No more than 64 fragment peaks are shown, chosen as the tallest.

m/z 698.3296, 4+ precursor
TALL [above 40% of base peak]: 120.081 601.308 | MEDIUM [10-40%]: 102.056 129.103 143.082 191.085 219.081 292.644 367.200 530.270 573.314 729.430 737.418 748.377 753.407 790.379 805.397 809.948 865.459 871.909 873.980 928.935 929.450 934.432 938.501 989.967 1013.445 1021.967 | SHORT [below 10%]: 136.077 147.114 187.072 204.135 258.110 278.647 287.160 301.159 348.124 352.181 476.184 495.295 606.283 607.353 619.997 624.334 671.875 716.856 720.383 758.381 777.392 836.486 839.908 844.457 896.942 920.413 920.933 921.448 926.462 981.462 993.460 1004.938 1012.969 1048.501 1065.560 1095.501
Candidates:
  SRATNAFGENYM(+15.99)ETHNDVLEKYGK | 0.99
PTMs: oxidation on M12; Molecular formula: C119H180N34O42S; Monoisotopic mass: 2789.2715 Da; Bond coverage: 16 of 23; Species: Acididesulfobacillus acetoxydans
Matched peaks:
601.31: b6
120.08: F immonium
1021.97: y17²⁺
748.38: b7
530.27: b5
805.40: b8
129.10: y1-H2O
928.94: y15²⁺
573.31: a6
367.20: y3
737.42: y6
1013.45: y17-NH3²⁺
934.43: b9
102.06: E immonium
871.91: y14²⁺
790.38: y13²⁺
292.64: b6-NH3²⁺
989.97: y17-CH4SO²⁺
624.33: y5
136.08: Y immonium
301.16: b6²⁺
920.41: y15-NH3²⁺
720.38: a7
993.46: y16²⁺
758.38: y13-CH4SO²⁺
839.91: y14-CH4SO²⁺
495.30: y4
204.14: y2
1048.50: b10
606.28: b11²⁺
187.07: internal GE
836.49: y7
1095.50: y18²⁺
1012.97: y17-H2O²⁺
147.11: y1
716.86: y12²⁺
1065.56: y9
Likely interfering peptide: SMEQIYEGAIKDPAKQGTK, 3+, precursor 698.69. Ions: b2 219.08, b3 348.12, b4 476.18, y7 729.43, y8 844.46

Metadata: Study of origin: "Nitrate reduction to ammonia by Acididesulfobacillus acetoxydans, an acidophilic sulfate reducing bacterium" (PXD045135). Taxon: Acididesulfobacillus acetoxydans. Experimental condition: strain: DSM 29876; material: cells; medium: anoxic basal medium with glycerol and yeast extract; time: mid-exponential phase; treatment: sulfate as electron acceptor (20 mM sulfate). Digestion: trypsin. The fragmentation method was HCD, and the measurements were made on Orbitrap Exploris 480.